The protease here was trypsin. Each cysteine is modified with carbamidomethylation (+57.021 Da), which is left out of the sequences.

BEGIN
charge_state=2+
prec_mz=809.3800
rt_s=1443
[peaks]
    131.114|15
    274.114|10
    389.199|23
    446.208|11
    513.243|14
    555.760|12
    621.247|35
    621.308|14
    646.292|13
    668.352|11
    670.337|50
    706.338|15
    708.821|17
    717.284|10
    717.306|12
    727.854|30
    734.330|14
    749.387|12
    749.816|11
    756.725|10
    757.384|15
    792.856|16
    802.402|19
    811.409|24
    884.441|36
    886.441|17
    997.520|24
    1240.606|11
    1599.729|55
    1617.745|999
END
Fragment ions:
* 668.352 = y5
* 884.441 = y7 +SE
* 997.520 = y8 +I
* 1240.606 = y10 +EN
* 670.337 = y11(2+) +V
* 727.854 = y12(2+) +D
* 621.247 = b5
* 734.330 = b6 +I
* 717.306 = b6-17
* 706.338 = a6
Leading candidate: YDVENISEETYKK (90%)
Mods: none
Calculated monoisotopic mass: 1616.7570 Da
Precursor mass error: -7.1 ppm
Cleavages seen: 6 of 12
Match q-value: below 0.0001
Precursor neutral mass: 1616.745 Da